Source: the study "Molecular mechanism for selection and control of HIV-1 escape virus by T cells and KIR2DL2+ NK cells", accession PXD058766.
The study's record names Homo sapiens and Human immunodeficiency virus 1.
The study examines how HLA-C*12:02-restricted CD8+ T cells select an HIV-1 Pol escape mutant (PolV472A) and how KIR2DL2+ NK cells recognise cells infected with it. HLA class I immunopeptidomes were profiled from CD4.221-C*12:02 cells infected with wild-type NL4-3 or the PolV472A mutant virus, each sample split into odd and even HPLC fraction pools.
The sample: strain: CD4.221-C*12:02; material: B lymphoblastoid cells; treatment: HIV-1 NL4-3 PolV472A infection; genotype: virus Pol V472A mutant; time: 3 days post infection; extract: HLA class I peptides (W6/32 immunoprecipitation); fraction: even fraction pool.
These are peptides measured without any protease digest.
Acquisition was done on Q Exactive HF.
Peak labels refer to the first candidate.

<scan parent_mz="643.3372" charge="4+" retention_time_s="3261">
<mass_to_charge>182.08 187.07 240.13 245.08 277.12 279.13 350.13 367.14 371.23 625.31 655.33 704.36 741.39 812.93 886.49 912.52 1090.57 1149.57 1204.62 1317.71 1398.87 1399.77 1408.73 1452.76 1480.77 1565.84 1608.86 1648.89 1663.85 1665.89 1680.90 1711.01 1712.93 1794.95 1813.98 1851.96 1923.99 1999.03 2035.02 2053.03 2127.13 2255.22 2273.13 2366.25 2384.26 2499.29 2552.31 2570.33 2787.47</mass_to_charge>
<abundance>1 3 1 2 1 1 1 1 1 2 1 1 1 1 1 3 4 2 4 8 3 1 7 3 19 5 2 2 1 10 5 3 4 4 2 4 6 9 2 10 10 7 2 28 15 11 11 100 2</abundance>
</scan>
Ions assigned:
mz,ion
182.08,y1 +Y
279.13,y2 +P
912.52,y7
1204.62,y9 +YE
1317.71,y10 +L
1480.77,y11 +Y
1608.86,y12 +K
1665.89,y13 +G
1851.96,y14 +W
2127.13,y16 +KF
2255.22,y17 +K
2384.26,y18 +E
2499.29,y19 +D
187.07,b2 +AD
1090.57,b9
1999.03,b16
2366.25,y18-H2O
2570.33,precursor
245.08,DE internal
Likeliest peptide: ADEKKFWGKYLYEIARRHPY (prob. 0.99)
PTMs: none
Molecular formula: C122H176N32O30
Monoisotopic mass: 2569.3230 Da
Precursor mass error: -1.3 ppm
Bond coverage: 14 of 19
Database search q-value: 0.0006
From protein: Albumin (ALB, P02769)
Position in protein: 152-171
Precursor neutral mass: 2569.320 Da
Residues whose order the peaks leave open: K5-F6, Y12-E13, I14-R16, R17-H18
Probably mixed in: KTKPIWTRNPDDITQEEYGEF, 4+, precursor 642.57. Ions: b12 1452.76, b13 1565.84, b15 1794.95, b16 1923.99, b17 2053.03, b19 2273.13